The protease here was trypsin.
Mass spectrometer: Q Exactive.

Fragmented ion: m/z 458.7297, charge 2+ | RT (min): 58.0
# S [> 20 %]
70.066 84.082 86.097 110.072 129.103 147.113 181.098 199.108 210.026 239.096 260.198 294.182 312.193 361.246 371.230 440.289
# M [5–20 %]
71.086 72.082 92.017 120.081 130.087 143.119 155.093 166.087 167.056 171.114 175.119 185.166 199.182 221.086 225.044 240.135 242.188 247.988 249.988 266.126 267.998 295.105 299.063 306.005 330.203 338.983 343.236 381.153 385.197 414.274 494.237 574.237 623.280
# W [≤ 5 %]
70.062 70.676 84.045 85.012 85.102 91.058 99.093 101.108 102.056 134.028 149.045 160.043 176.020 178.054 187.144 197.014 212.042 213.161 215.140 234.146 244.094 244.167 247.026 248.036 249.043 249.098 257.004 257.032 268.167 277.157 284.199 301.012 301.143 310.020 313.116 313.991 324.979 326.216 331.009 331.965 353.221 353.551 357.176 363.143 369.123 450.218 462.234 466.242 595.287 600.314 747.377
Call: HQDLEKF
Certainty: fairly high
Formula: C41H61N11O13
Theoretical neutral mass: 915.4450 Da
Mass error: -0.2 ppm
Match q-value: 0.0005
Observed mass: 915.445 Da
What each peak is: y1+ = 166.087, y2+ = 294.182, b2+ = 266.126, b3+ = 381.153, b4+ = 494.237, b5+ = 623.280, y2-NH3+ = 277.157, b2-NH3+ = 249.098, b3-H2O+ = 363.143, a4+ = 466.242, a5+ = 595.287, parent-NH3++ = 450.218, internal-LEK-H2O = 353.221, internal-QDL = 357.176, internal-LEK = 371.230, immonium E-H2O = 84.045, immonium K-NH3 = 84.082, immonium L/I = 86.097, immonium K = 101.108, immonium E = 102.056, immonium H = 110.072, immonium F = 120.081